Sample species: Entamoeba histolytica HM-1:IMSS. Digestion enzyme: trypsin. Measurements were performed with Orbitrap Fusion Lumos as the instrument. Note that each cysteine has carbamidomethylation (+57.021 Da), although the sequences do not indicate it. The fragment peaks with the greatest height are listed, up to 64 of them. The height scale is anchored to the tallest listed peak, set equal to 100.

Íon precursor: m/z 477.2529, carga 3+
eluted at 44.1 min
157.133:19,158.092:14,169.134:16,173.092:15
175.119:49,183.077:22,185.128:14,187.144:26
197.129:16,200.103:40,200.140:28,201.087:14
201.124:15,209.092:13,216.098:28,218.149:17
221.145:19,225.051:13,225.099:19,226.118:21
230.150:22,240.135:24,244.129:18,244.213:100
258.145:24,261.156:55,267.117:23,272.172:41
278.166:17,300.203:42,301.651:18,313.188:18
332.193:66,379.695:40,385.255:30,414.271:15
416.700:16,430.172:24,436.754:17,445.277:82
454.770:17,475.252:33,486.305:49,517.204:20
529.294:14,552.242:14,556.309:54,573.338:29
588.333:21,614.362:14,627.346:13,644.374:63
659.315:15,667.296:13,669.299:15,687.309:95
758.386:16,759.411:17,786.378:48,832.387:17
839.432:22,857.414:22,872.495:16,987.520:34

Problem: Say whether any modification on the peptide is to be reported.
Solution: No modification to report.

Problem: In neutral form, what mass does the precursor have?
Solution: Neutral mass: 1428.737 Da; formula: (m/z − 1.00728) × 3.

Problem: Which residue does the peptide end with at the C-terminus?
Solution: K, that is, lysine.

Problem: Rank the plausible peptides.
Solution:
1. YEHSLGVAQLANK - firm

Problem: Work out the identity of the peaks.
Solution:
y2 +NK	261.16
y3 +A	332.19
y4 +L	445.28
y5 +Q	573.34
y6 +A	644.37
b3 +YEH	430.17
b4 +S	517.20
b6 +LG	687.31
b7 +V	786.38
b8 +A	857.41
y2-NH3	244.13
y5-NH3	556.31
y6-NH3	627.35
b6-H2O	669.30
a6	659.32
a7	758.39
internal-SLG-H2O	240.14
internal-SLG	258.15
internal-AQL	313.19

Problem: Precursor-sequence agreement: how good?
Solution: The calculated m/z equals 477.2527; accordingly, the error equals +0.5 ppm.